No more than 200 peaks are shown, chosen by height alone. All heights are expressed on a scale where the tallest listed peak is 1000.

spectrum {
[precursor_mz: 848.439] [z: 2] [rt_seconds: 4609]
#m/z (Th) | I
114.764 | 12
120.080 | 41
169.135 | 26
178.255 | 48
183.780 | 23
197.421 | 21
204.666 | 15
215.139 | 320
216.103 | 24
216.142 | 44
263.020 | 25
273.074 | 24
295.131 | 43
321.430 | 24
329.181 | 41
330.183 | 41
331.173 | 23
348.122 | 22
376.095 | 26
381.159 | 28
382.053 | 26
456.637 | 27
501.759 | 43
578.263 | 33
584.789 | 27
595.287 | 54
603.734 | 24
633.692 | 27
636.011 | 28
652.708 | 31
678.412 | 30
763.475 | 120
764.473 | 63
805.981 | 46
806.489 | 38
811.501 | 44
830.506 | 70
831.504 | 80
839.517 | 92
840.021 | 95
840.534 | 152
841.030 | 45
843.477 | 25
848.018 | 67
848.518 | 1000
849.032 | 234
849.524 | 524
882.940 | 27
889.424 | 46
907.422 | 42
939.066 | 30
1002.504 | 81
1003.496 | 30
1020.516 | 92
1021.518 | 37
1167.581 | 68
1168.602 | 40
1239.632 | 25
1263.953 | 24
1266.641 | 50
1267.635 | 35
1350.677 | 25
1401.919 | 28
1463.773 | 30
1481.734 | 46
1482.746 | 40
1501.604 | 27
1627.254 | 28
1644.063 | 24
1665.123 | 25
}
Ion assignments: 329.181 -> y3, 215.139 -> b2, 595.287 -> b5, 907.422 -> b8, 1020.516 -> b9, 1167.581 -> b10, 1266.641 -> b11, 1481.734 -> b13, 578.263 -> b5-NH3, 889.424 -> b8-H2O, 1002.504 -> b9-H2O, 501.759 -> b9-H2O²⁺, 1350.677 -> b12-NH3, 120.080 -> immonium F, 216.142 -> b2 iso1, 1021.518 -> b9 iso1, 1267.635 -> b11 iso1, 1482.746 -> b13 iso1
Match: TIHQDPQSIFVTNPV
Match probability: 99%
Competing matches: none close
Calculated mass: 1694.8628 Da
Matched intensity: 24%
Protein: Ankyrin repeat and KH domain-containing protein 1 (ANKHD1, Q8IWZ3)
Location: 2151-2165
Organism: Homo sapiens
Observed mass: 1694.863 Da
Residues whose order the peaks leave open: T1-I2, H3-D5, P6-S8, P14-V15

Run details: Species: Homo sapiens. Which protease was used? None; the peptides were measured undigested. Note that fragmentation was by HCD.